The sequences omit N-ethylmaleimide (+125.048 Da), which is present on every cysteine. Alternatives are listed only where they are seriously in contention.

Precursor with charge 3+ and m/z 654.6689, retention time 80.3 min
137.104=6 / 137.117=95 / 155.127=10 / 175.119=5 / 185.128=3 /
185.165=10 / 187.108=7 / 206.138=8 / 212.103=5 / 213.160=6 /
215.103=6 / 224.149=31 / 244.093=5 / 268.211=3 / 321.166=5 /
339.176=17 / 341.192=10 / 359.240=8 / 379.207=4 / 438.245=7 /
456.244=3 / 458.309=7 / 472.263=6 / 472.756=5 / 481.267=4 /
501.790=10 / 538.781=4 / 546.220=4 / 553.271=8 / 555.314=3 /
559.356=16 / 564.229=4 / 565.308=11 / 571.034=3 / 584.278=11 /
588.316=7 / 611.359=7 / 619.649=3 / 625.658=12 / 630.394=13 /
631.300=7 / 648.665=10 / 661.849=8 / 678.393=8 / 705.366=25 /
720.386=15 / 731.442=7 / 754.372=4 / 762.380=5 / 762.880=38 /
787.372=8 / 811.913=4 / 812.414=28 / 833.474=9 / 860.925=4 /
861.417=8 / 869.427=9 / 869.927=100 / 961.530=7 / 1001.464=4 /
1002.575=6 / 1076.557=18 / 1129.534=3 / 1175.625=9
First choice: SK[Label:13C(6)15N(2)]DVDSFVDQLK[Label:13C(6)15N(2)]NEGEK[Label:13C(6)15N(2)], probability 99%
Modified residues: a heavy SILAC label on K2, a heavy SILAC label on K12 and a heavy SILAC label on K17
Formula: C64[13C]18H132N16[15N]6O32
Explained intensity: 76%
Bond coverage: 14 of 16
Measured neutral mass: 1960.985 Da
Explained peaks:
137.104=6 [?] / 137.117=95 [y(1)-H2O] / 155.127=10 [y(1)] / 175.119=5 [?] / 185.128=3 [?] /
185.165=10 [?] / 187.108=7 [DV-CO internal] / 206.138=8 [b(2)-H2O] / 212.103=5 [?] / 213.160=6 [?] /
215.103=6 [DV internal] / 224.149=31 [b(2)] / 244.093=5 [DQ internal] / 268.211=3 [?] / 321.166=5 [b(3)-H2O] /
339.176=17 [b(3)] / 341.192=10 [y(3)] / 359.240=8 [?] / 379.207=4 [?] / 438.245=7 [b(4)] /
456.244=3 [VDQL internal] / 458.309=7 [?] / 472.263=6 [y(8)-H2O^2] / 472.756=5 [y(8)-NH3^2] / 481.267=4 [y(8)^2] /
501.790=10 [?] / 538.781=4 [y(9)^2] / 546.220=4 [?] / 553.271=8 [b(5)] / 555.314=3 [?] /
559.356=16 [?] / 564.229=4 [?] / 565.308=11 [?] / 571.034=3 [?] / 584.278=11 [y(5)] /
588.316=7 [y(10)^2] / 611.359=7 [?] / 619.649=3 [?] / 625.658=12 [y(16)^3] / 630.394=13 [?] /
631.300=7 [?] / 648.665=10 [p-H2O^3] / 661.849=8 [y(11)^2] / 678.393=8 [?] / 705.366=25 [y(12)^2] /
720.386=15 [y(6)] / 731.442=7 [?] / 754.372=4 [y(13)-NH3^2] / 762.380=5 [?] / 762.880=38 [y(13)^2] /
787.372=8 [b(7)] / 811.913=4 [?] / 812.414=28 [y(14)^2] / 833.474=9 [y(7)] / 860.925=4 [y(15)-H2O^2] /
861.417=8 [y(15)-NH3^2] / 869.427=9 [?] / 869.927=100 [y(15)^2] / 961.530=7 [y(8)] / 1001.464=4 [b(9)] /
1002.575=6 [?] / 1076.557=18 [y(9)] / 1129.534=3 [b(10)] / 1175.625=9 [y(10)]

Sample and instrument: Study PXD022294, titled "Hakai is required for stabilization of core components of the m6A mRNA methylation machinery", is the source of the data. The material is from Drosophila melanogaster. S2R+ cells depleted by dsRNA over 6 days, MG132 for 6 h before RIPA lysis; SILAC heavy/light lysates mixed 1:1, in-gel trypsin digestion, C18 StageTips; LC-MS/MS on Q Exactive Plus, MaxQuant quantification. Experimental condition: strain: S2R+; material: cells; silac mix: Hakai knockdown (heavy) vs lacZ control knockdown (light), forward. The sample was digested using trypsin. For these measurements the instrument was Q Exactive Plus and fragmentation was done by HCD.